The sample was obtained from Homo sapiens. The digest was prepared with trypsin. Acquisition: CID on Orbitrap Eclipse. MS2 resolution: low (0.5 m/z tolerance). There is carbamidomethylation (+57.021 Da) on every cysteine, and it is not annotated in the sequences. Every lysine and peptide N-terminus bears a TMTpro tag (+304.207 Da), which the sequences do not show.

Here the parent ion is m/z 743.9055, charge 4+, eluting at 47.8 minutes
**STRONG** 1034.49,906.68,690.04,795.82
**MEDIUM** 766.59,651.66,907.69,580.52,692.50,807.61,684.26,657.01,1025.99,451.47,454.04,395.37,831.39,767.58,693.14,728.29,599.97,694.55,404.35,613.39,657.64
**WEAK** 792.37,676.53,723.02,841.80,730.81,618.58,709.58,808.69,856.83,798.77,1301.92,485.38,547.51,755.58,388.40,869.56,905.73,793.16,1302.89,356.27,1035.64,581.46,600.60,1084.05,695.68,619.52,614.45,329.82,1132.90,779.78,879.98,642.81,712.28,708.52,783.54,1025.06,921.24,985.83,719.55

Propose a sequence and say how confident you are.
SQSSIVPEEEQAANKGEEK
Probability correct: 99%

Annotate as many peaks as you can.
451.47 -> y1; 580.52 -> y2; 709.58 -> y3; 766.59 -> y4; 599.97 -> y5²⁺; 657.01 -> y6²⁺; 728.29 -> y8²⁺; 792.37 -> y9²⁺; 856.83 -> y10²⁺; 921.24 -> y11²⁺; 1034.49 -> y13²⁺; 690.04 -> y13³⁺; 723.02 -> y14³⁺; 694.55 -> b4; 807.61 -> b5; 404.35 -> b5²⁺; 906.68 -> b6; 454.04 -> b6²⁺; 795.82 -> b12²⁺; 831.39 -> b13²⁺; 676.53 -> b4-H2O; 692.50 -> y3-NH3 or y7²⁺; 581.46 -> y2+i; 695.68 -> b4+i; 767.58 -> y4+i; 808.69 -> b5+i; 907.69 -> b6+i

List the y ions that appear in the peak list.
y1, y2, y3, y4, y5, y6, y8, y9, y10, y11, y13 and y14.

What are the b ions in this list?
b4, b5, b6, b12 and b13.

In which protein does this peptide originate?
SWI/SNF-related matrix-associated actin-dependent regulator of chromatin subfamily E member 1 (SMARCE1, Q969G3), residues 314 to 332.